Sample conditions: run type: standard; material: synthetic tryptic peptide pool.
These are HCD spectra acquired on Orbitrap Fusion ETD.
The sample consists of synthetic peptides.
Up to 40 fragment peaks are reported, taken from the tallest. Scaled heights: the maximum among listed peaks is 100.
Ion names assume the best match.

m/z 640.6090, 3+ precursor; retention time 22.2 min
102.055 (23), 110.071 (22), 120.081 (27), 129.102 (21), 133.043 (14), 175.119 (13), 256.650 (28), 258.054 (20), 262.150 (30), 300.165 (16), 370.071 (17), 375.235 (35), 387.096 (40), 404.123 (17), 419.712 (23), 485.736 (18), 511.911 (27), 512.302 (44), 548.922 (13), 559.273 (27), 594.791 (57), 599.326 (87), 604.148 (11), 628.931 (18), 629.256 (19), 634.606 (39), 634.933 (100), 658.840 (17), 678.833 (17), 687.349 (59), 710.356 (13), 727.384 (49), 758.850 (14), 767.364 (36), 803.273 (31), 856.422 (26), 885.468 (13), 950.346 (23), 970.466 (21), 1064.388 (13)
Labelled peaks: 175.119 y1 +R, 262.150 y2 +S, 375.235 y3 +L, 256.650 y4 2+ +H, 599.326 y5 +S, 300.165 y5 2+, 727.384 y6 +Q, 856.422 y7 +E, 970.466 y8 +N, 485.736 y8 2+, 559.273 y9 2+ +F, 594.791 y10 2+ +A, 658.840 y11 2+ +K, 687.349 y12 2+ +G, 767.364 y13 2+ +C[Carbamidomethyl], 511.911 y13 3+, 258.054 b2 +C[Carbamidomethyl]N[Ammonia-loss], 387.096 b3 +E, 604.148 b5 +C[Carbamidomethyl]G, 803.273 b7 +KA, 950.346 b8 +F, 1064.388 b9 +N, 710.356 y6-NH3, 419.712 y7-H2O 2+, 678.833 y12-NH3 2+, 758.850 y13-NH3 2+, 370.071 b3-NH3, 133.043 a1, 634.606 precursor-H2O 3+, 634.933 precursor-NH3 3+, 102.055 immonium E, 110.071 immonium H, 120.081 immonium F
Leading candidate: C[Carbamidomethyl]N[Ammonia-loss]EC[Carbamidomethyl]GKAFNEQSHLSR
Assignment confidence: moderate
Neutral mass: 1918.805 Da